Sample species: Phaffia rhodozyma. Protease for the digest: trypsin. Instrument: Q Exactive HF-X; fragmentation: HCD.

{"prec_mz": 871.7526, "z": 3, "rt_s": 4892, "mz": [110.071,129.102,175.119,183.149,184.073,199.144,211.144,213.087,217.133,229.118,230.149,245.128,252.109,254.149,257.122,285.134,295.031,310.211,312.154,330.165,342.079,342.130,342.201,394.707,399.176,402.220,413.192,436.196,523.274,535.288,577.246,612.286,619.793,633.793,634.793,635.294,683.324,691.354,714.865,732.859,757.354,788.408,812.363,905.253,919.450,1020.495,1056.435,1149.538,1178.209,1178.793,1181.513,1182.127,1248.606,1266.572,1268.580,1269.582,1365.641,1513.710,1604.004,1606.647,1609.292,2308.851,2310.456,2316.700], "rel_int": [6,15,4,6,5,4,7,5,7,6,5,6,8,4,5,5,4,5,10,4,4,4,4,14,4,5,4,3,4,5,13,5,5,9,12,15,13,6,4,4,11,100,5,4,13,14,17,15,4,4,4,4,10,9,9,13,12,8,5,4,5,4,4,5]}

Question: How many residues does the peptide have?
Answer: A total of 23 residues.

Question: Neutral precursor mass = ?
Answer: (m/z − 1.00728) × 3 = 2612.236 Da.

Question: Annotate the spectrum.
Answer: y1 +R at 175.119, y3 +C[Carbamidomethyl]T at 436.196, y6 +GVV at 691.354, y7 +P at 788.408, y7++ at 394.707, y8 +M at 919.450, y9 +T at 1020.495, y10 +E at 1149.538, y11 +V at 1248.606, b2 +FH at 285.134, b3 +Q at 413.192, b5 +AQ at 612.286, b6 +A at 683.324, b7 +E at 812.363, b9 +DE at 1056.435, b10++ +P at 577.246, b11 +L at 1266.572, b11++ at 633.793, b12 +V at 1365.641, b13++ +V at 732.859, int PL-CO at 183.149, int VV at 199.144, int PL at 211.144, int VE at 229.118, int PGV at 254.149, int PLV at 310.211, int VET-H2O at 312.154, int VET at 330.165, int DEP at 342.130, imm(H) at 110.071

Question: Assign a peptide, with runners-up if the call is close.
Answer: FHQAQAEDEPLVVETMPGVVC[Carbamidomethyl]TR
Est. probability: 0.99

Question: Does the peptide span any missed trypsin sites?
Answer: No missed sites.

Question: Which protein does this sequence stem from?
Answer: Histidine biosynthesis trifunctional protein (A0A0F7SME1), residues 521 to 543.

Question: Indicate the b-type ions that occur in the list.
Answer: b2, b3, b5, b6, b7, b9, b10, b11, b12 and b13.

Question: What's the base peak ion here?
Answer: It is y7 at m/z 788.408: the last 7 residues (PGVVCTR), charge 1+.